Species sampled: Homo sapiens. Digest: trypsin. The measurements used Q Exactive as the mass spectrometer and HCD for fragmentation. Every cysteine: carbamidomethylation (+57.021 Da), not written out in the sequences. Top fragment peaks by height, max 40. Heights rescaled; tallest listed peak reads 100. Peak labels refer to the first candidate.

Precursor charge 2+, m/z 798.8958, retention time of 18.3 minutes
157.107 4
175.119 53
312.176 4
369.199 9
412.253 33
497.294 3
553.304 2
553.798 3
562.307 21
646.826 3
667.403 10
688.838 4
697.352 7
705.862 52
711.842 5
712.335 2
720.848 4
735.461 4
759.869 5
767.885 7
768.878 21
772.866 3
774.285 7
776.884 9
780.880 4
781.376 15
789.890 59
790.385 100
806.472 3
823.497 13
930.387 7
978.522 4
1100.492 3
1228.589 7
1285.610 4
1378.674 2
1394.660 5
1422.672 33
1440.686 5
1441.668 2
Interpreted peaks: 157.107 y1-H2O | 175.119 y1 | 312.176 y2 | 369.199 y3 | 412.253 y7^2+ | 497.294 y4 | 553.304 y10-H2O^2+ | 553.798 y10-NH3^2+ | 562.307 y10^2+ | 646.826 y12-NH3^2+ | 667.403 y6 | 697.352 y13-NH3^2+ | 705.862 y13^2+ | 711.842 b14^2+ | 774.285 b8 | 789.890 parent-H2O^2+ | 790.385 parent-NH3^2+ | 806.472 y7-NH3 | 823.497 y7 | 930.387 b9 | 978.522 y9-NH3 | 1100.492 b11 | 1228.589 b12 | 1285.610 b13 | 1422.672 b14
Best match: GETGEQGDRGIKGHR
Confidence in the match: 0.99
Modified residues: none
Molecular formula: C63H105N25O24
Calculated monoisotopic mass: 1595.7764 Da
Share of listed intensity explained: 83%
Cleavages seen: 8 of 14
Protein: Collagen alpha-1(I) chain (COL1A1, P02452)
Order not fixed by the main ion series: G1-E2, T3-E5, Q6-D8, G10-I11